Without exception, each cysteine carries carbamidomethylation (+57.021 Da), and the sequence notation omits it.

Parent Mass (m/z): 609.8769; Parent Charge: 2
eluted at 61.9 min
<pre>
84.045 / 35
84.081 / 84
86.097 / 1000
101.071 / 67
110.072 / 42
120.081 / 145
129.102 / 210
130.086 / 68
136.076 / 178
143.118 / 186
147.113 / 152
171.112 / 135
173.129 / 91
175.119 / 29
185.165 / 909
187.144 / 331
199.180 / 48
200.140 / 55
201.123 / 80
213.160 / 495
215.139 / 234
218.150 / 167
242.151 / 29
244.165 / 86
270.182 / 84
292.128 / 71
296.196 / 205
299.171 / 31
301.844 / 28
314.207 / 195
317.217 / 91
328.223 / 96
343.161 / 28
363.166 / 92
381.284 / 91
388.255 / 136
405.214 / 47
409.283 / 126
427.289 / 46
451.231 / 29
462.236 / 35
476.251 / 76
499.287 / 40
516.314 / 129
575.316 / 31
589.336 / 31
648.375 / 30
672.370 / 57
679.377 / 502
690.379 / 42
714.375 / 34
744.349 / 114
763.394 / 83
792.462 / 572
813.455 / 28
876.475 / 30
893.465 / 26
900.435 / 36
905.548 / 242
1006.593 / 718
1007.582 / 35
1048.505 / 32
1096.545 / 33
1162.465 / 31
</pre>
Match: LVTLLYQAVAK [confident]
Mass error: +0.7 ppm
Share of listed intensity explained: 85%
Backbone bonds with an ion: 9 of 10
Stretches of unproven order: L1-V2
Interpreted peaks:
y1+: 147.113
y2+: 218.150
y3+: 317.217
y4+: 388.255
y5+: 516.314
y6+: 679.377
y7+: 792.462
y8+: 905.548
y9+: 1006.593
b2+: 213.160
b3+: 314.207
b4+: 427.289
y1-H2O+: 129.102
y1-NH3+: 130.086
y2-H2O+: 200.140
y2-NH3+: 201.123
y5-NH3+: 499.287
b3-H2O+: 296.196
b4-H2O+: 409.283
a2+: 185.165
internal AV-CO: 143.118
internal AV: 171.112
internal TL-CO: 187.144
internal TL: 215.139
internal AVA: 242.151
internal YQ: 292.128
internal QAV: 299.171
internal TLL: 328.223
internal YQA: 363.166
internal LYQ: 405.214
internal YQAV: 462.236
internal LYQA: 476.251
Q-NH3 immonium: 84.045
K-NH3 immonium: 84.081
L/I immonium: 86.097
Q immonium: 101.071
Y immonium: 136.076

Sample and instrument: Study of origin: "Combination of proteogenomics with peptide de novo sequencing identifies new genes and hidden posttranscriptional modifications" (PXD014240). The biological source of the sample is Sordaria macrospora. Sample conditions: strain: R19027 (wild type); genotype: wild type; genome: PRJNA391581; material: mycelium; time: 7 days; medium: BMM liquid medium; method: trypsin digestion, pH 8. Peptides were generated by digestion with trypsin.